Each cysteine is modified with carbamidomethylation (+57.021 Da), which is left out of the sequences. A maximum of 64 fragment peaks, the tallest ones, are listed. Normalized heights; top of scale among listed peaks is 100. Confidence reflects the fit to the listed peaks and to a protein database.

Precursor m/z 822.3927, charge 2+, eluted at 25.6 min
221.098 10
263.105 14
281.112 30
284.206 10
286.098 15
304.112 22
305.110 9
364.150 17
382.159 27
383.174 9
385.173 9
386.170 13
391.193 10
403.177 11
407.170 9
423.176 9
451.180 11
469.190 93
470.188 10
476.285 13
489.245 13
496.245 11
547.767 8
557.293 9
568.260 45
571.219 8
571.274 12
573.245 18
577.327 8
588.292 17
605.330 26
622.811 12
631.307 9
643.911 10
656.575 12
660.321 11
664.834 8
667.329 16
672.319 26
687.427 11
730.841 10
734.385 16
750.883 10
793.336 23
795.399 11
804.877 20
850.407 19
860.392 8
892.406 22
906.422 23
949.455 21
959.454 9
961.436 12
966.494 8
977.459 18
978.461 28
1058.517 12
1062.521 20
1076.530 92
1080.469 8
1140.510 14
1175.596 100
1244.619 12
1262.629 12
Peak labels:
- y2+, 281.11
- y3+, 382.16
- y4+, 469.19
- y5+, 568.26
- y6+, 667.33
- y7+, 795.40
- y10+, 1140.51
- b6+, 605.33
- b7+, 734.39
- b9+, 977.46
- b10+, 1076.53
- b11+, 1175.60
- b12+, 1262.63
- y2-H2O+, 263.11
- y3-H2O+, 364.15
- y4-H2O+, 451.18
- y8-H2O+, 892.41
- b9-H2O+, 959.45
- b10-H2O+, 1058.52
- b12-H2O+, 1244.62
- STD internal, 304.11
Peptide: GILGYTEDQVVSTDF
Confidence: confident
Modified residues: none | Formula: C73H110N16O27 | Theoretical neutral mass: 1642.7726 Da | Backbone bonds with an ion: 9 of 14 | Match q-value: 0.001 | Protein: Glyceraldehyde-3-phosphate dehydrogenase (DAPK24_000430, A0AAV5QXE4) | Protein's organism: Pichia kluyveri | Peptide ends: one end was not made by the enzyme | Order not shown by the fragments: G1-Y5, D14-F15

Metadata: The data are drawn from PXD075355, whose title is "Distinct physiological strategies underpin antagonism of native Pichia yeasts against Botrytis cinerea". Species listed for the study: Pichia kudriavzevii and Pichia kluyveri. Experimental condition: material: cells from culture; treatment: mono-culture. Digestion was done with trypsin. Note that the instrument was timsTOF Pro.